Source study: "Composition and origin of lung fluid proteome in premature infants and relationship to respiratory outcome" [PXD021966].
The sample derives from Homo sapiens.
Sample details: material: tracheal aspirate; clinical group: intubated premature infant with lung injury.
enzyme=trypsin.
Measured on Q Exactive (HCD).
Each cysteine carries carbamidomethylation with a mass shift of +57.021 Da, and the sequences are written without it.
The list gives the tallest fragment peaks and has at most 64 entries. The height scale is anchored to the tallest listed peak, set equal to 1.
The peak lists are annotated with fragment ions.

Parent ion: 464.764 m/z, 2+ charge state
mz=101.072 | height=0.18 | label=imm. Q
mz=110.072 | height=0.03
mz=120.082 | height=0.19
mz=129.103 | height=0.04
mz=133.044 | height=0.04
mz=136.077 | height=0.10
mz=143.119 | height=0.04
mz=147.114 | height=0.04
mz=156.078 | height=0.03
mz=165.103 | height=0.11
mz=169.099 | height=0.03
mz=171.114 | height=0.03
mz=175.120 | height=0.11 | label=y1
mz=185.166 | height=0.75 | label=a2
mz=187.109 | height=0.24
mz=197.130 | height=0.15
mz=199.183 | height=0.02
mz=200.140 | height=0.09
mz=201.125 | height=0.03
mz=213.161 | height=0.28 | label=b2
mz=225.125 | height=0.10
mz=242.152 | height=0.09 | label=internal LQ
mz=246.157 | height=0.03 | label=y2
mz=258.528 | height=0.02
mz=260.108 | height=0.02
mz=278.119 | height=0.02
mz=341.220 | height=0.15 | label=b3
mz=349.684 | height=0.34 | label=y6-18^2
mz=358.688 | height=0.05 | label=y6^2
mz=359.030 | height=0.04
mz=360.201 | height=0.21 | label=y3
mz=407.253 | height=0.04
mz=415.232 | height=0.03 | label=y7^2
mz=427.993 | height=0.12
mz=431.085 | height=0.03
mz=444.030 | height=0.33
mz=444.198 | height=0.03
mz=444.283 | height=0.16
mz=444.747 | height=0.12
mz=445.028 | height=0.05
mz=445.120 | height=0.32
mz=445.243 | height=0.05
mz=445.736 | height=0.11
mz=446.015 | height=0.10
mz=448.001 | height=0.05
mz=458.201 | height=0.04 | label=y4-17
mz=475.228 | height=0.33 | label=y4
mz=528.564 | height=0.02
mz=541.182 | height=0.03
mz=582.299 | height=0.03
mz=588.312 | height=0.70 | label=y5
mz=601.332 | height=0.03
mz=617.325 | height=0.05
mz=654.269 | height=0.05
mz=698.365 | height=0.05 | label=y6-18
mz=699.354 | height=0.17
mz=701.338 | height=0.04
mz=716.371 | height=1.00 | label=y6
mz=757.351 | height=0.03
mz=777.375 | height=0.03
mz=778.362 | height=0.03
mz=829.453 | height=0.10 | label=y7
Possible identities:
1. VLQIDNAR	0.99
Formula: C39H69N13O13
Calculated mass: 927.5138 Da
Neutral mass: 927.513 Da
Cleavage: one end was not made by the enzyme
Order taken from the database: none